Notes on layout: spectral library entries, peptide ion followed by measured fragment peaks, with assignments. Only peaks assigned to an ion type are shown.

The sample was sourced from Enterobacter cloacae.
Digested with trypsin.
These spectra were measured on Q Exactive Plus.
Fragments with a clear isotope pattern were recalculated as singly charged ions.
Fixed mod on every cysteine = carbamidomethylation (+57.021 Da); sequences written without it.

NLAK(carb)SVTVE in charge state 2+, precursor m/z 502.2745
130.050 25 y1-18
148.061 100 y1
200.140 31 a2
228.135 27 b2
247.130 34 y2
299.173 15 b3
470.276 15 b4
540.278 10 b5-17
739.414 26 b7-18
Match confidence: 90%